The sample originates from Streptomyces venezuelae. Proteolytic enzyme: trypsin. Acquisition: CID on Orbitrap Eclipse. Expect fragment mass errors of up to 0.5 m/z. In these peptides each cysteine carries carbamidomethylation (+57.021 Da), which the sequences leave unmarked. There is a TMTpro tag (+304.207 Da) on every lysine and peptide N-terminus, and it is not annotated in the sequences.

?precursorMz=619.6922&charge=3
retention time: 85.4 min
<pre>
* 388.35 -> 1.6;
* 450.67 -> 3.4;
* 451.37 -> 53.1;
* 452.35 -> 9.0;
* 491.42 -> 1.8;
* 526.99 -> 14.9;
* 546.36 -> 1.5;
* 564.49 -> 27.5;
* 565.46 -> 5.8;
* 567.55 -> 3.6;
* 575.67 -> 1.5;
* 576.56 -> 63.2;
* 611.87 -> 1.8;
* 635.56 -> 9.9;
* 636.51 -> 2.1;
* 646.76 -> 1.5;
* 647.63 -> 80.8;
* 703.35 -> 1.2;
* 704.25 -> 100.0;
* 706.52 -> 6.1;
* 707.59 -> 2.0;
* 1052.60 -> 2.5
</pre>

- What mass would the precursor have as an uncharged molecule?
  With 1.00728 as the proton mass, (m/z − 1.00728) × 3 = 1856.055 Da.

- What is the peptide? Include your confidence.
  EGVFDEAVAAIK, high

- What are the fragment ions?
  {"451.37": "y1", "452.35": "y1+i", "526.99": "b7^2", "564.49": "y2", "565.46": "y2+i", "567.55": "b8-H2O^2", "576.56": "b8^2", "635.56": "y3", "636.51": "y3+i", "647.63": "b10^2", "704.25": "b11^2", "706.52": "y4", "707.59": "y4+i", "1052.60": "b7"}

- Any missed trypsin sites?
  There are none.

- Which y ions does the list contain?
  y1, y2, y3 and y4.